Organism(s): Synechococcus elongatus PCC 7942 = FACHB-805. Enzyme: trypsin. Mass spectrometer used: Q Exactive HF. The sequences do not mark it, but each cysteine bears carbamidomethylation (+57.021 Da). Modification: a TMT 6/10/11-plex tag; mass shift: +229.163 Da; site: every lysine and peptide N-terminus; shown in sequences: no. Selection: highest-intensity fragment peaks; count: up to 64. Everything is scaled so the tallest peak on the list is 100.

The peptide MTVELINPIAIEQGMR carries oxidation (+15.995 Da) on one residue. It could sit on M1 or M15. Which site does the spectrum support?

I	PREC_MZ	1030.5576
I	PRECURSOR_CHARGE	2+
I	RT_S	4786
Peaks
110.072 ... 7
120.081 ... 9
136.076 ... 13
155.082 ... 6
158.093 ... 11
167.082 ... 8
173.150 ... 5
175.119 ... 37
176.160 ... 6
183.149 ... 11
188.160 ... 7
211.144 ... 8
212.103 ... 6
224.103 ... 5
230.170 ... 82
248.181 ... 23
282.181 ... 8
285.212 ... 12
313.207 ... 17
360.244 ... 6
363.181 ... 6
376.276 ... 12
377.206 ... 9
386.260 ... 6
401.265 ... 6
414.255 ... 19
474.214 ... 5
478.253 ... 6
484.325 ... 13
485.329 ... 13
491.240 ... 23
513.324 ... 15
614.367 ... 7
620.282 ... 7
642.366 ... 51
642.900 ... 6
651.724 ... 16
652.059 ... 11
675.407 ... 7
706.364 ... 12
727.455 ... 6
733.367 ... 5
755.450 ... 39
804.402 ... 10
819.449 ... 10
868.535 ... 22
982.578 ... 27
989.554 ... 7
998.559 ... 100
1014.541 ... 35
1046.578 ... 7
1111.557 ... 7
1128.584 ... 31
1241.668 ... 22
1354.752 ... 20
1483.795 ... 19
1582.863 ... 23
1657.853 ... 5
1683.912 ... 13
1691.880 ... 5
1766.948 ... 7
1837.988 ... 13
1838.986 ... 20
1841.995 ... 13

Take y_4 at 491.240, y_9 at 1014.541 and y_10 at 1128.584: this evidence fits M1 and not M15. M1 carries the modification: M(ox)TVELINPIAIEQGMR.

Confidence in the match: 99%
Peak assignments: 175.12 is y_1 +R, 363.18 is y_3 +GM, 491.24 is y_4 +Q, 620.28 is y_5 +E, 733.37 is y_6 +I, 804.40 is y_7 +A, 1014.54 is y_9 +PI, 1128.58 is y_10 +N, 1241.67 is y_11 +I, 1354.75 is y_12 +L, 1483.80 is y_13 +E, 1582.86 is y_14 +V, 1683.91 is y_15 +T, 377.21 is b_1 +M(ox), 478.25 is b_2 +T, 706.36 is b_4 +VE, 819.45 is b_5 +L, 1046.58 is b_7 +IN, 158.09 is y_1-NH3, 474.21 is y_4-NH3, 1111.56 is y_10-NH3, 414.26 is b_2-CH4SO, 513.32 is b_3-CH4SO, 642.37 is b_4-CH4SO, 755.45 is b_5-CH4SO, 868.54 is b_6-CH4SO, 982.58 is b_7-CH4SO, 998.56 is precursor-CH4SO^2, 282.18 is int. PIA, 230.17 is whole tag